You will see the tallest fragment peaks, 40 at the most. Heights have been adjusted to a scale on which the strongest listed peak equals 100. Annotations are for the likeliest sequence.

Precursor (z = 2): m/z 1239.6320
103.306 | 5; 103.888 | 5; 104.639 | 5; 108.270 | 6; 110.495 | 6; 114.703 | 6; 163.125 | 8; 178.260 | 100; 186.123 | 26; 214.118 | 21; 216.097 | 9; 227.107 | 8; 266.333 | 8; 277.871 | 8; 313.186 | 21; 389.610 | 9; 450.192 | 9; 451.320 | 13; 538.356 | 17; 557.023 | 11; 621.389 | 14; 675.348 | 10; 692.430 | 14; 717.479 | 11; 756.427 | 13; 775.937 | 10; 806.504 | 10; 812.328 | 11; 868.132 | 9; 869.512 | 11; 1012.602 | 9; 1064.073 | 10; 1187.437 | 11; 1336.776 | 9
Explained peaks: 451.320 -> y1+ +K(+304.21), 538.356 -> y2+ +S, 756.427 -> y4+ +AM(+15.99), 869.512 -> y5+ +L, 214.118 -> b2+ +NV, 313.186 -> b3+ +V, 675.348 -> b6+ +SQF, 621.389 -> y3-CH4SO+, 692.430 -> y4-CH4SO+, 186.123 -> a2+
Call: NVVSQFVSSMSASADVLAM(+15.99)SK(+304.21)
Match confidence: 90%
Next best: none found
Modifications: oxidation on M19 and a TMTpro tag on K21
Formula: C99[13C]7H177N25[15N]2O36S2
Calculated monoisotopic mass: 2477.2467 Da
Precursor mass error: +1.1 ppm
Share of listed intensity explained: 36%
Source protein: Cytochrome b-c1 complex subunit Rieske, mitochondrial (Uqcrfs1, Q9CR68)
Protein positions: 131-151
Organism: Mus musculus
Stretches of unproven order: N1-V2, S4-F6, V7-V16, A18-M19

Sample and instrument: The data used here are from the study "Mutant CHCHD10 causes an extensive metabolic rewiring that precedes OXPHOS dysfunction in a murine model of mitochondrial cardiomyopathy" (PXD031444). The sample is from Mus musculus. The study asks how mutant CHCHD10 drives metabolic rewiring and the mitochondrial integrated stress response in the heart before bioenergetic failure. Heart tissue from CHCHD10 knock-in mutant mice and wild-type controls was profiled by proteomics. Conditions of this sample: material: heart. Protease: trypsin. Precursors were fragmented using HCD; instrument: Orbitrap Fusion Lumos.